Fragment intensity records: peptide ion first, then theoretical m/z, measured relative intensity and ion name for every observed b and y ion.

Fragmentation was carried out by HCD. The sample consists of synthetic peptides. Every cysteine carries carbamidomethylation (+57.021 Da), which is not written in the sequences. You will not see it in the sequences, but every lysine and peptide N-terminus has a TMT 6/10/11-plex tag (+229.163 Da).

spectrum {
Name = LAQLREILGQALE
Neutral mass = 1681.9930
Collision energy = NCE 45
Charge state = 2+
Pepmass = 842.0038
148.060 (37.4) [y1]
261.145 (25.2) [y2]
343.254 (77.8) [b1]
414.291 (52.5) [b2]
470.793 (29.3) [b6^2+]
527.335 (12.1) [b7^2+]
542.350 (100.0) [b3]
583.877 (17.2) [b8^2+]
612.387 (27.3) [b9^2+]
655.434 (50.5) [b4]
676.417 (45.5) [b10^2+]
711.935 (5.1) [b11^2+]
811.535 (6.1) [b5]
940.578 (9.1) [b6]
1053.662 (7.1) [b7]
1223.767 (11.1) [b9]
1269.716 (5.1) [y11]
1340.753 (8.1) [y12]
}

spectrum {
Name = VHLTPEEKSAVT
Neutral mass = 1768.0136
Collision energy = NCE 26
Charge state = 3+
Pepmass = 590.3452
110.071 (4.0) [imm(H)]
120.066 (6.0) [y1]
219.134 (6.0) [y2]
233.652 (4.0) [b2^2+]
290.194 (12.0) [b3^2+]
329.239 (4.0) [b1]
340.718 (62.0) [b4^2+]
389.245 (3.0) [b5^2+]
453.766 (5.0) [b6^2+]
466.298 (24.0) [b2]
518.287 (14.0) [b7^2+]
545.303 (66.0) [y8^2+]
579.382 (21.0) [b3]
595.827 (6.0) [y9^2+]
680.429 (100.0) [b4]
696.916 (15.0) [b8^2+]
734.461 (10.0) [y5]
740.432 (9.0) [b9^2+]
775.951 (33.0) [b10^2+]
825.485 (10.0) [b11^2+]
863.504 (13.0) [y6]
992.546 (5.0) [y7]
1089.599 (48.0) [y8]
}

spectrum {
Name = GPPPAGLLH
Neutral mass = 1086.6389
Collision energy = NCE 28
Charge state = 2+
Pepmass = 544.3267
156.077 (100.0) [y1]
269.161 (29.0) [y2]
287.192 (4.0) [b1]
382.245 (3.0) [y3]
384.244 (2.0) [b2]
439.266 (4.0) [y4]
481.297 (1.0) [b3]
607.356 (1.0) [y6]
649.387 (6.0) [b5]
706.409 (28.0) [b6]
801.462 (3.0) [y8]
819.493 (50.0) [b7]
932.577 (78.0) [b8]
}

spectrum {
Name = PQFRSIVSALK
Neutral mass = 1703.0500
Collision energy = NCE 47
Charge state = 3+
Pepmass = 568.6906
376.276 (100.0) [y1]
379.729 (26.0) [b4^2+]
423.245 (8.0) [b5^2+]
455.282 (46.0) [b2]
479.787 (5.0) [b6^2+]
489.360 (42.0) [y2]
529.321 (5.0) [b7^2+]
560.397 (36.0) [y3]
572.837 (8.0) [b8^2+]
602.350 (20.0) [b3]
608.356 (10.0) [b9^2+]
647.429 (43.0) [y4]
746.497 (18.0) [y5]
758.451 (4.0) [b4]
859.581 (5.0) [y6]
946.613 (6.0) [y7]
1215.705 (6.0) [b9]
}

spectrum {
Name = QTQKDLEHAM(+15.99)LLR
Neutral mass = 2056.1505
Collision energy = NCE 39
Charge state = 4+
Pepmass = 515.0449
175.119 (21.0) [y1]
288.203 (6.0) [y2]
358.229 (7.0) [b1]
378.713 (8.0) [y6^2+]
401.287 (11.0) [y3]
459.276 (4.0) [b2]
472.800 (10.0) [b4^2+]
480.273 (25.0) [b8^3+]
503.952 (9.0) [b9^3+]
530.314 (100.0) [b5^2+]
548.323 (6.0) [y4]
552.964 (6.0) [b10^3+]
586.856 (27.0) [b6^2+]
619.360 (9.0) [y5]
651.377 (73.0) [b7^2+]
719.906 (3.0) [b8^2+]
756.419 (2.0) [y6]
}